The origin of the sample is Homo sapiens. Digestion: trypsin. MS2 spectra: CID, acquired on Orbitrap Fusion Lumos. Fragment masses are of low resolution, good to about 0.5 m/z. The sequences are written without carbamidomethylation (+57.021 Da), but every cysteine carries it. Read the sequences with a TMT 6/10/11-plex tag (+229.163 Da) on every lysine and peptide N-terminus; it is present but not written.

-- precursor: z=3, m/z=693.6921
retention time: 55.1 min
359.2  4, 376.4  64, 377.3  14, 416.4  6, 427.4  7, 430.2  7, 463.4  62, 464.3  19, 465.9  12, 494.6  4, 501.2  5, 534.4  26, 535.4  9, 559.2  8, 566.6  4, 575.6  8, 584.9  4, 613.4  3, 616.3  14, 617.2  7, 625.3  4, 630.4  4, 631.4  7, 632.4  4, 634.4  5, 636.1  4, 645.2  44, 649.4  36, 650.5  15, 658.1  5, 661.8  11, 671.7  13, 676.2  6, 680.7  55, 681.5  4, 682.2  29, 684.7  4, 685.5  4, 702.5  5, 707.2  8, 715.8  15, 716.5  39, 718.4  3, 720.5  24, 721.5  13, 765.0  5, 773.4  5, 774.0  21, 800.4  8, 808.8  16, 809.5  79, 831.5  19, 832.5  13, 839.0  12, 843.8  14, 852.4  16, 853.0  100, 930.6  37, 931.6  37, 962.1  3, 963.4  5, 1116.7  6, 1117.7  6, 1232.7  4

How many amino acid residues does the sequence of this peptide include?
The peptide has 18 residues.

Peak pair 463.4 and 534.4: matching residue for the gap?
Measured gap 71.0 versus residue mass 71.0: a match to alanine (A).

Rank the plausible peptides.
TSGADGLVGEDGAADASK
Estimated confidence: 99%

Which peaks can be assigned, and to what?
y1 (376.4) | y2 (463.4) | y3 (534.4) | y4 (649.4) | y5 (720.5) | y10++ (575.6) | b6 (718.4) | b8 (930.6) | b8++ (465.9) | b10 (1116.7) | b10++ (559.2) | b12++ (645.2) | b13++ (680.7) | b14++ (715.8) | b16++ (808.8) | b17++ (852.4) | y4-H2O (631.4) | y5-H2O (702.5) | b7 or y16++ (831.5) | y1 isotope (377.3) | y2 isotope (464.3) | y3 isotope (535.4) | y4 isotope (650.5) | y5 isotope (721.5)